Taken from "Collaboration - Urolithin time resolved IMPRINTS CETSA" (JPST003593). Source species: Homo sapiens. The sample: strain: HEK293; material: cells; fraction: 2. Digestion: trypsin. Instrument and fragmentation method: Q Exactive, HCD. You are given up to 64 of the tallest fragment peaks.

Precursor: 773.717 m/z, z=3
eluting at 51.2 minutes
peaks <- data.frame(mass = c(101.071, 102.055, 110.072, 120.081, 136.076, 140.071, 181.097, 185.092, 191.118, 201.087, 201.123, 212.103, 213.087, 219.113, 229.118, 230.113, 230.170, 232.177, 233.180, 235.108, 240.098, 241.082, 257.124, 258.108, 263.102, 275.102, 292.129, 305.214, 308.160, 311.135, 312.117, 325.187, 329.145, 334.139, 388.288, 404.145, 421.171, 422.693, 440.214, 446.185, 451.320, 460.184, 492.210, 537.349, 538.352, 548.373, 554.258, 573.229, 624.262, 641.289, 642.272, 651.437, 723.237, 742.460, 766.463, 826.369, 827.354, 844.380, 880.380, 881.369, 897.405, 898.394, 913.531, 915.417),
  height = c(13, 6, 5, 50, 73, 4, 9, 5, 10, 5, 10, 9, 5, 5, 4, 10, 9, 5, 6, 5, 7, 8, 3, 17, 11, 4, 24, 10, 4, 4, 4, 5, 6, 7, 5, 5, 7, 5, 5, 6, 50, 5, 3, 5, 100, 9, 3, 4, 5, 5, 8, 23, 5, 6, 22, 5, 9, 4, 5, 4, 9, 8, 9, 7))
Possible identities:
1. QTIDNSQGAYQEAFDISK[TMTpro] [highly likely]
Mods: a TMTpro tag on K18; Elemental formula: C94[13C]7H156N24[15N]2O36; Monoisotopic mass: 2318.1351 Da; Share of listed intensity explained: 81%; Backbone bonds with an ion: 8 of 17; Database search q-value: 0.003; Source protein: 14-3-3 protein theta (YWHAQ, P27348); Taxon: Homo sapiens; Neutral mass: 2318.129 Da; Residues the ladder does not order: Q1-T2, I3-G8, Y10-A13
Peaks accounted for: 451.32 (y_1+), 538.35 (y_2+), 651.44 (y_3+), 766.46 (y_4+), 913.53 (y_5+), 230.11 (b_2+), 844.38 (b_8+), 915.42 (b_9+), 212.10 (b_2-H2O+), 213.09 (b_2-NH3+), 325.19 (b_3-H2O+), 440.21 (b_4-H2O+), 554.26 (b_5-H2O+), 641.29 (b_6-H2O+), 642.27 (b_6-NH3+), 826.37 (b_8-H2O+), 827.35 (b_8-NH3+), 897.41 (b_9-H2O+), 898.39 (b_9-NH3+), 101.07 (a_1+), 191.12 (int AF-CO), 201.09 (int EA), 201.12 (int IS), 219.11 (int AF), 229.12 (int ID), 235.11 (int AY), 240.10 (int QE-H2O), 257.12 (int QGA), 258.11 (int QE), 263.10 (int FD), 292.13 (int YQ), 311.14 (int QEA-H2O), 329.15 (int QEA), 334.14 (int AFD), 421.17 (int YQE), 492.21 (int AYQE), 102.06 (Imm-E), 120.08 (Imm-F), 136.08 (Imm-Y), 305.21 (cleaved tag)